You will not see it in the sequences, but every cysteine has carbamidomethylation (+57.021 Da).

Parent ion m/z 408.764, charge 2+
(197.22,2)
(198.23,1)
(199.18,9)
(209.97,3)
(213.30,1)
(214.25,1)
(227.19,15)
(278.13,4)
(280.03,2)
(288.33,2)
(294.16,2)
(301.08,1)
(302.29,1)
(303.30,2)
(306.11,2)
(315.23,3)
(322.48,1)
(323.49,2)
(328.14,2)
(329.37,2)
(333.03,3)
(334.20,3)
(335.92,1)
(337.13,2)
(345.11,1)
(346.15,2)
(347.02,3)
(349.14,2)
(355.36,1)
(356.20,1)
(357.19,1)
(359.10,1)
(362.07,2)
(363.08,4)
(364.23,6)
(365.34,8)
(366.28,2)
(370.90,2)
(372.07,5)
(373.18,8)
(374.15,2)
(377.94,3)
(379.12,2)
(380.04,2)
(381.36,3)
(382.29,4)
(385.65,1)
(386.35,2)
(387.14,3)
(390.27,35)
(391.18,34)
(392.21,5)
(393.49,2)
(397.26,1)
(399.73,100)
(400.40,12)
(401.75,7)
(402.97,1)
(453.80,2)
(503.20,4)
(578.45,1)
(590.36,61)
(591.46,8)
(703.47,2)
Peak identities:
399.73	prec-H2O^2
590.36	y5
390.27	y3
227.19	b2
199.18	a2
373.18	y3-NH3
591.46	y5 M+1
503.20	y4
374.15	y3-NH3 M+1
Proposed peptides:
1. IISP[Oxidation]KVK[Oxidation] [65%]
2. LLSEVKK [15%]
3. ILSP[Oxidation]KVK[Oxidation] [5%]
4. other [15%]

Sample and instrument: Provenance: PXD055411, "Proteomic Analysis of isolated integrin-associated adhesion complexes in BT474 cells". Sample source (organism): Homo sapiens. Isolated adhesion complexes digested to peptides; nanoACQUITY UPLC with 0.1% formic acid/acetonitrile gradient, LTQ-Orbitrap XL, Orbitrap MS at 30,000 resolution, top-12 ion trap MS/MS, dynamic exclusion. Recorded for this sample: strain: BT474; material: isolated integrin-associated adhesion complexes. Fragment masses are of low resolution, good to about 0.5 m/z.